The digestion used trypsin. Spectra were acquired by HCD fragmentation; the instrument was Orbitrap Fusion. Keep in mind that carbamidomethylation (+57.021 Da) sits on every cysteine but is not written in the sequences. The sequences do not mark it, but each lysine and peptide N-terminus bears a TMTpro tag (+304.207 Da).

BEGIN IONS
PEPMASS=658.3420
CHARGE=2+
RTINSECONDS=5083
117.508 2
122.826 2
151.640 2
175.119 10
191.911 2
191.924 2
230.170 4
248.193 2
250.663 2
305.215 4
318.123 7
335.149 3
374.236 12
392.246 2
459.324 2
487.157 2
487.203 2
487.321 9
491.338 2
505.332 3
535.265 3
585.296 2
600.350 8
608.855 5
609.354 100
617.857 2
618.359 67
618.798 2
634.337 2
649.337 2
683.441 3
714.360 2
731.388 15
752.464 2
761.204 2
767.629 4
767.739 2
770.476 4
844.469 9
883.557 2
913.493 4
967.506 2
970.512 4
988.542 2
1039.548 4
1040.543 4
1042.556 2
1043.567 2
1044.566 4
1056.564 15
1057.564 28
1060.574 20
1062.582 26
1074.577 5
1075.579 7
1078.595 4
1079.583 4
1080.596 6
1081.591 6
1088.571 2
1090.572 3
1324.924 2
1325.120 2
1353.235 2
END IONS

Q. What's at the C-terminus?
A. Arginine, R.

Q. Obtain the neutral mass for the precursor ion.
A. 1314.669 Da; that is (m/z − 1.00728) times 2.

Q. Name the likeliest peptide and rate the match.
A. S[+79.9663]LPVSICR (0.99)

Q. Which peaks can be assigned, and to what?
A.
  609.354 precursor-H3PO4^2
  731.388 y6
  175.119 y1
  487.321 b2-H3PO4
  844.469 y7
  318.123 y2-NH3
  770.476 b5-H3PO4
  305.215 intact tag
  683.441 b4-H3PO4
  335.149 y2
  535.265 y4
  883.557 b6-H3PO4
  714.360 y6-NH3
  585.296 b2
  649.337 precursor-H2O^2
  634.337 y5